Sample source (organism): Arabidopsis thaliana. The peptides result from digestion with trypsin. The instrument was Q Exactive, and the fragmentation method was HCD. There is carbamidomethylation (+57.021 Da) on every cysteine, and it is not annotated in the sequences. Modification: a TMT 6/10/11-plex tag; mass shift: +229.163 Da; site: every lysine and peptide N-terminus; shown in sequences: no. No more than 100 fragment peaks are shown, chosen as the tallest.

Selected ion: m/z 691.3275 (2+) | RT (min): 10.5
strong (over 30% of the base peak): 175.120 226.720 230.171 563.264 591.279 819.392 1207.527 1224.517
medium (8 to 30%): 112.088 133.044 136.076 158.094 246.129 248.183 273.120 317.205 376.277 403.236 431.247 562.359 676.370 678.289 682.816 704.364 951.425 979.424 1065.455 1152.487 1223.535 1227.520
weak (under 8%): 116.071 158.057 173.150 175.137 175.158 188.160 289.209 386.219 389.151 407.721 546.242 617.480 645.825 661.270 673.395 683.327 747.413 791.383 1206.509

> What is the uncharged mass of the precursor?
1380.640 Da, where the mass equals 2 times (m/z − 1.00728).

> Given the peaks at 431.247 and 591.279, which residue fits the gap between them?
A difference of 160.032 is observed; it matches cysteine (C) with carbamidomethylation, residue mass 160.031.

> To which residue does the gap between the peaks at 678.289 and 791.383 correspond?
Observed 113.094, residue mass 113.084, matched to leucine or isoleucine (L/I).

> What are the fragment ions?
y1 (175.120) | y3 (403.236) | y4 (563.264) | y5 (678.289) | y6 (791.383) | y7 (951.425) | y8 (1065.455) | b1 (317.205) | b2 (431.247) | b3 (591.279) | b4 (704.364) | b5 (819.392) | b6 (979.424) | b8 (1207.527) | y1-NH3 (158.094) | y2-NH3 (273.120) | y4-NH3 (546.242) | y5-NH3 (661.270) | a1 (289.209) | a4 (676.370) | p-NH3²⁺ (682.816) | int(CID) (389.151) | immonium R-NH3 (112.088) | immonium C(cam) (133.044) | cleaved tag (230.171) | p-NH3²⁺ iso1 (683.327)

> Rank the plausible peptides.
SNCIDCLDR (prob. 0.99)

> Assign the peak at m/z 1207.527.
At m/z 1207.527: b8, corresponding to the first 8 residues (SNCIDCLD), charge 1+.